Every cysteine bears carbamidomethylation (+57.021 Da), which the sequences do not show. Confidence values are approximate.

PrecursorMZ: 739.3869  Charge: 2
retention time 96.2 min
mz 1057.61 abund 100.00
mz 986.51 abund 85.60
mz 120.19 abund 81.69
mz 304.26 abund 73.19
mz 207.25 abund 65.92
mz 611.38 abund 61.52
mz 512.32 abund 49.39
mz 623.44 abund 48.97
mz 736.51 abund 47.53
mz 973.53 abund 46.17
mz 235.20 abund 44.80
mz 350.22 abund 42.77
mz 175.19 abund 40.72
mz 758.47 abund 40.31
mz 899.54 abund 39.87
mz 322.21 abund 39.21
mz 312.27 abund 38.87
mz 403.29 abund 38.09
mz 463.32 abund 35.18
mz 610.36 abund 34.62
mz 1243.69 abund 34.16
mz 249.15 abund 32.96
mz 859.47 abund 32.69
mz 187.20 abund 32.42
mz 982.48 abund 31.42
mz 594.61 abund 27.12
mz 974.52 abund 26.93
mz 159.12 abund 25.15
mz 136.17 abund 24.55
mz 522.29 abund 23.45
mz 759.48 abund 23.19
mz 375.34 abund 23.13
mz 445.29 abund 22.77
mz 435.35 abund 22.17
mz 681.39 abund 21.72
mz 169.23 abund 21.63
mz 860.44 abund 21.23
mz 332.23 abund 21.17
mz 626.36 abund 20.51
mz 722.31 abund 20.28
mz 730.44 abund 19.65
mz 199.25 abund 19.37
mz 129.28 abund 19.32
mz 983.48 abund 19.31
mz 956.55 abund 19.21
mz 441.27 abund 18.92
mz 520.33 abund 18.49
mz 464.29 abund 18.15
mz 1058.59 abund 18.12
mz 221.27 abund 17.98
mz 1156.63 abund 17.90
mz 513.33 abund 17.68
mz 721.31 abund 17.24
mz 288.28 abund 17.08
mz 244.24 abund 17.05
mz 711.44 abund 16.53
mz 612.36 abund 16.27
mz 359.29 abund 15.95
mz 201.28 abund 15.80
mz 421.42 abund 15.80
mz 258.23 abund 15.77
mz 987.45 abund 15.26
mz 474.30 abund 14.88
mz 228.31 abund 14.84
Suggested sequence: SFSVASYLTYALR [99%]
Mods: none
Monoisotopic mass: 1476.7613 Da
Bonds covered: 11 of 12
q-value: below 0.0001
Neutral mass: 1476.759 Da
Residues the ladder does not order: S1-F2
Annotation: 120.19 imm(F); 136.17 imm(Y); 175.19 y1; 207.25 a2; 235.20 b2; 288.28 y2; 304.26 b3-H2O; 322.21 b3; 359.29 y3; 403.29 b4-H2O; 474.30 b5-H2O; 522.29 y4; 623.44 y5; 730.44 prec-H2O++; 736.51 y6; 899.54 y7; 956.55 b9; 986.51 y8; 987.45 y8 13C; 1057.61 y9; 1058.59 y9 13C; 1156.63 y10; 1243.69 y11

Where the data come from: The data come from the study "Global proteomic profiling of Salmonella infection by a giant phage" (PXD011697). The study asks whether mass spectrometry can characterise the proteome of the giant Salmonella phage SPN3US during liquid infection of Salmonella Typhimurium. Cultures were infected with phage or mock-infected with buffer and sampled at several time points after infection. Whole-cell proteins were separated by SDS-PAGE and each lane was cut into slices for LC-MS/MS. Recorded for this sample: organism: Salmonella enterica serovar Typhimurium; material: cells; medium: M9CA medium with glucose. Digest: trypsin. Instrument: Orbitrap Fusion Lumos. MS2 resolution: low (0.5 m/z tolerance).